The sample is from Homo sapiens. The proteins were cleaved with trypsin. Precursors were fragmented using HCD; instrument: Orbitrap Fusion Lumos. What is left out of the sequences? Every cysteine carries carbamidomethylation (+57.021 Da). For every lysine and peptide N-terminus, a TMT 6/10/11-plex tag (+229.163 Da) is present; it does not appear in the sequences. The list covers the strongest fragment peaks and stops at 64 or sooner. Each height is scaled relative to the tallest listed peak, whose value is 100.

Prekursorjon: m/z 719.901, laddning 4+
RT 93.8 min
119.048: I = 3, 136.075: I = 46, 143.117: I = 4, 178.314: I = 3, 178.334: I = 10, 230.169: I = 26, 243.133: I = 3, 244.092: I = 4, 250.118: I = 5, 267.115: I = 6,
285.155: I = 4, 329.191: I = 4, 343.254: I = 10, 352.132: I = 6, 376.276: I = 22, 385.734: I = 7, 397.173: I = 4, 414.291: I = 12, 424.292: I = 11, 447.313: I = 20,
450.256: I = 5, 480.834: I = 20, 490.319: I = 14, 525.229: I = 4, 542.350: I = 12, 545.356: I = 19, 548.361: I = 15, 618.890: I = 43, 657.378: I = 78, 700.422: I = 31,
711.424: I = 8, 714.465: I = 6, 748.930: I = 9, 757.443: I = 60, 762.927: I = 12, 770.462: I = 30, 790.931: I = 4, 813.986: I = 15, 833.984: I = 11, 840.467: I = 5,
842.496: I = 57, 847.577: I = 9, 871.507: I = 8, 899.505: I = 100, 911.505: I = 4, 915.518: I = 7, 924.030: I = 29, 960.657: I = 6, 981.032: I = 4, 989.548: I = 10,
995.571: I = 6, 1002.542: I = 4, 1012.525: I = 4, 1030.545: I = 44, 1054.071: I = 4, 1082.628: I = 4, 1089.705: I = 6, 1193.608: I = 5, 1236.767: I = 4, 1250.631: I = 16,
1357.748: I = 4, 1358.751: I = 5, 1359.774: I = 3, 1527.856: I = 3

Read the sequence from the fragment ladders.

Precursor m/z = 719.901, charge = 4+, neutral mass = 2875.575 Da.

Here is the y series, read from the C-terminus and starting from water plus a proton (19.018):
y1 376.276: +357.258 = K(+229.16)
y2 490.319: +114.043 = N
y3 847.577: +357.258 = K(+229.16)
y4 960.657: +113.080 = L/I
y5 1089.705: +129.048 = E
y6 1236.767: +147.062 = F
From the last y ion to the intact peptide (MH+): 1639.82 = a gap (residues unknown)

b series read N-terminus first; origin at a proton (1.007):
b1 343.254: +342.247 = L/I with the terminal +229.16
b2 414.291: +71.037 = A
b3 542.350: +128.059 = Q
b4 657.378: +115.028 = D
b5 770.462: +113.084 = L/I
b6 899.505: +129.043 = E
b7 1030.545: +131.040 = M
b8 1193.608: +163.063 = Y
b9 1250.631: +57.023 = G

Across the two ladders, b 1250.631 to the complement of y 1236.767: 390.19 = a gap (residues unknown)

Putting the steps together: LAQDLEMYG(390.19 Da)FELKNK. This is not a full sequence. L is written for L/I.

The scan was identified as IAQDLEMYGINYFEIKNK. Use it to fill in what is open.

Gap 390.19 -> INY (390.190)
Calculated mass 2875.576 Da; observed 2875.575 Da.

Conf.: 99%
Annotation:
b6 899.505
b4 657.378
y8 2+ 757.443
y10 2+ 842.496
imm. Y 136.075
b7 1030.545
y6 2+ 618.890
y7 2+ 700.422
b5 770.462
y11 2+ 924.030
intact tag 230.169
y1 376.276
y4 2+ 480.834
y5 2+ 545.356
b9 1250.631
y9 2+ 813.986
y2 490.319
b2 414.291
b3 542.350
y10-NH3 2+ 833.984
y3 2+ 424.292
y12 2+ 989.548
b1 343.254
y3 847.577
y8-NH3 2+ 748.930
a6 871.507
y11-NH3 2+ 915.518
y5 1089.705
y4 960.657
int. MYG 352.132
b8 1193.608
int. QD 244.092
int. GIN 285.155
y13 2+ 1054.071
y6 1236.767
y12-NH3 2+ 981.032
b7-H2O 1012.525
int. LE 243.133